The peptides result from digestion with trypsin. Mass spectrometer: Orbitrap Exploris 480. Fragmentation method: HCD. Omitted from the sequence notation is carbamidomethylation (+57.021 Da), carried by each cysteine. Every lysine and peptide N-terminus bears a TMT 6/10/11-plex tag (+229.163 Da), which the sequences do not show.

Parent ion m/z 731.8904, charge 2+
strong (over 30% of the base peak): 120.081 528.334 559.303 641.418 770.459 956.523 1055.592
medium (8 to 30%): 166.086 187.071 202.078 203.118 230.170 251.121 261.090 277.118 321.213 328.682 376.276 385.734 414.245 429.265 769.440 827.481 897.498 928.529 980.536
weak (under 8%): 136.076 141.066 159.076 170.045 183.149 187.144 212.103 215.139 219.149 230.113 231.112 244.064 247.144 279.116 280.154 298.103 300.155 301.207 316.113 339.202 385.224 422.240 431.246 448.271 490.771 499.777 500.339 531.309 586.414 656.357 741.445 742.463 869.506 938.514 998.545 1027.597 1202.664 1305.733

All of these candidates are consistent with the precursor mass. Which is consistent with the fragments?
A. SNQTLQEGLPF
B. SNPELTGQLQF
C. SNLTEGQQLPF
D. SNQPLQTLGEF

D, peptide SNQPLQTLGEF. Matched b and y ion counts: 3 for A, 2 for B, 2 for C and 7 for D.

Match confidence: 99%
Assignments: y_1+ 166.09, b_2+ 431.25, b_3+ 559.30, b_4+ 656.36, b_5+ 769.44, b_6+ 897.50, b_7+ 998.55, y_2-H2O+ 277.12, b_7-H2O+ 980.54, a_3+ 531.31, a_5+ 741.45, a_6+ 869.51, internal LGE 300.16, internal QPL 339.20, imm F 120.08, cleaved tag 230.17